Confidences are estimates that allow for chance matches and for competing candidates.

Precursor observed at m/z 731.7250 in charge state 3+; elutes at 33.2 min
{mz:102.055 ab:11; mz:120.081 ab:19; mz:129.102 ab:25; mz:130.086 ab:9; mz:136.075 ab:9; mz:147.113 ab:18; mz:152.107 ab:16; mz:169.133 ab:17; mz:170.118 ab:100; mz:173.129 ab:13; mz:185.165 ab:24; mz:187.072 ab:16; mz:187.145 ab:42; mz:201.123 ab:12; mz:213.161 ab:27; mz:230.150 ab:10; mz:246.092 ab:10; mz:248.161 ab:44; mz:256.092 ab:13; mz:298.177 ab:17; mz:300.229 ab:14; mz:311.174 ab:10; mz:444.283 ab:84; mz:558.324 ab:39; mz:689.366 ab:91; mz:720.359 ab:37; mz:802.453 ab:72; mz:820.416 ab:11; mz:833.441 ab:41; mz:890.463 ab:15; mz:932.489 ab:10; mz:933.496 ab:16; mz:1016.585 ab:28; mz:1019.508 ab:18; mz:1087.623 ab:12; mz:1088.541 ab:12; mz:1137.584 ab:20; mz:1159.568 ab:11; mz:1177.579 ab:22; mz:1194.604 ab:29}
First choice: KYIEDAIGESAK[hydroxyisobutyryl]LMNPVTK, high
Modifications: hydroxyisobutyrylation on K12 | Chemical formula: C97H161N23O32S | Cleavages seen: 12 of 18 | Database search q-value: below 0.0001 | Precursor neutral mass: 2192.153 Da
Interpreted peaks: immonium E = 102.055 | y1-H2O = 129.102 | y1-NH3 = 130.086 | immonium Y = 136.075 | y1 = 147.113 | int(VT-CO) = 173.129 | int(DA) = 187.072 | int(VT) = 201.123 | y2-H2O = 230.150 | int(MN) = 246.092 | y2 = 248.161 | int(PVT) = 298.177 | int(NPV) = 311.174 | y4 = 444.283 | y5 = 558.324 | y6 = 689.366 | b6 = 720.359 | y7 = 802.453 | b7 = 833.441 | b8 = 890.463 | y8 = 1016.585 | b9 = 1019.508 | y9 = 1087.623 | b11-H2O = 1159.568 | b11 = 1177.579

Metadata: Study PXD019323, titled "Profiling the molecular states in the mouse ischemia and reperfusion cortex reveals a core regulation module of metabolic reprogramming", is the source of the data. The sample was obtained from Mus musculus. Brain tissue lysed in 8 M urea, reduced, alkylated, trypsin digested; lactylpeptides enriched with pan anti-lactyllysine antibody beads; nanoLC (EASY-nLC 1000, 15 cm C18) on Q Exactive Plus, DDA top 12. The protease here was trypsin. Spectra were acquired by HCD fragmentation; the instrument was Q Exactive Plus.